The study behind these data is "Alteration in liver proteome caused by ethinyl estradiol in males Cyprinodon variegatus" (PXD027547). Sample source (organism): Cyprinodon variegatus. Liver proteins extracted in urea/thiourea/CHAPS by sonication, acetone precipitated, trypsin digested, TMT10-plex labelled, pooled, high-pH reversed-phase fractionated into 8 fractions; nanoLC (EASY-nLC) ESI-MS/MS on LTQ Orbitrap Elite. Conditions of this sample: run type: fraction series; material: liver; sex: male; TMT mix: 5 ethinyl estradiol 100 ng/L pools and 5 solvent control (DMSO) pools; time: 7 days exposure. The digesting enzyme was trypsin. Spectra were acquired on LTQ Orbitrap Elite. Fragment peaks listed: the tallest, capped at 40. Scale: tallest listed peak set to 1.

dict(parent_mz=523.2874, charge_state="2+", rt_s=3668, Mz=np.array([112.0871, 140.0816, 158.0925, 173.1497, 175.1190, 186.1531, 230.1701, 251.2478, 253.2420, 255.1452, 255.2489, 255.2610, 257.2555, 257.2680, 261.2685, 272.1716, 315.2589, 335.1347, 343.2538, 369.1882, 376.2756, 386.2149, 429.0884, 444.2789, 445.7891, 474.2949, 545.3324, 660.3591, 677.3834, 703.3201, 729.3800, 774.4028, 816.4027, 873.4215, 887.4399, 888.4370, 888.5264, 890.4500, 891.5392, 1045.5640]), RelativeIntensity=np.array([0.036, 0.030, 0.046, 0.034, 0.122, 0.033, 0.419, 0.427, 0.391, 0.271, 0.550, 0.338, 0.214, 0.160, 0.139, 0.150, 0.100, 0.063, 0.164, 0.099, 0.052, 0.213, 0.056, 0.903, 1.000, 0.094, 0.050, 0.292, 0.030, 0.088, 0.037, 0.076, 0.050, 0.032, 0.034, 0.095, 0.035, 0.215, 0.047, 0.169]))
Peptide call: [+229.1629]-IMADNPR [confident]
Mods: a TMT 6/10/11-plex tag on the N-terminus; Monoisotopic mass: 1044.5589 Da; Bonds covered: 6 of 6; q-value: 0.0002; Source protein: Enoyl-CoA delta isomerase 1, mitochondrial (A0A3Q2DX51); Protein positions: 159-165; Species: Cyprinodon variegatus; Precursor neutral mass: 1044.560 Da; Order not shown by the fragments: none
Peak labels: 175.1190 (y1) | 272.1716 (y2) | 386.2149 (y3) | 703.3201 (y6) | 343.2538 (b1) | 474.2949 (b2) | 545.3324 (b3) | 660.3591 (b4) | 774.4028 (b5) | 158.0925 (y1-NH3) | 255.1452 (y2-NH3) | 369.1882 (y3-NH3) | 315.2589 (a1) | 1045.5640 (precursor) | 112.0871 (Imm-R-NH3) | 230.1701 (tag ion)